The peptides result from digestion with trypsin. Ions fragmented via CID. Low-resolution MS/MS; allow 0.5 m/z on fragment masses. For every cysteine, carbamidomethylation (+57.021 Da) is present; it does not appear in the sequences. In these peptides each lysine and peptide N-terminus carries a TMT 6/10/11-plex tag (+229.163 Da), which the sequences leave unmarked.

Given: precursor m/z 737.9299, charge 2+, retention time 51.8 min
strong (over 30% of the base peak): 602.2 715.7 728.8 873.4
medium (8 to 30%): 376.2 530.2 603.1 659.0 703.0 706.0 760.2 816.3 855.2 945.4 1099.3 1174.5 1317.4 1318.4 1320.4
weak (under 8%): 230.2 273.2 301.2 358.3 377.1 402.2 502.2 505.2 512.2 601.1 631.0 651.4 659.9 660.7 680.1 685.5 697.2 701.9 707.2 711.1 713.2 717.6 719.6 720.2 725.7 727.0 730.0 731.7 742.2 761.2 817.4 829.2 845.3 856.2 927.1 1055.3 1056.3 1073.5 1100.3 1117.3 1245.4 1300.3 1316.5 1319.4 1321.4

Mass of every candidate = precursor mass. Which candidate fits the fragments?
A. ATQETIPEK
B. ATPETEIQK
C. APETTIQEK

Candidate A. Per candidate, the matched b and y ions number 16 for A, 6 for B and 5 for C.

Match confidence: almost certain, 99%
Ions assigned:
m/z 273.2: a1
m/z 301.2: b1
m/z 376.2: y1
m/z 377.1: y1 iso1
m/z 402.2: b2
m/z 505.2: y2
m/z 530.2: b3
m/z 602.2: y3
m/z 603.1: y3 iso1
m/z 659.0: b4
m/z 659.9: b4 iso1
m/z 715.7: y4
m/z 728.8: parent-H2O++
m/z 742.2: b5-H2O
m/z 760.2: b5
m/z 761.2: b5 iso1
m/z 816.3: y5
m/z 817.4: y5 iso1
m/z 845.3: a6
m/z 855.2: b6-H2O
m/z 873.4: b6
m/z 945.4: y6
m/z 1056.3: y7-NH3
m/z 1073.5: y7
m/z 1099.3: b8
m/z 1100.3: b8 iso1
m/z 1174.5: y8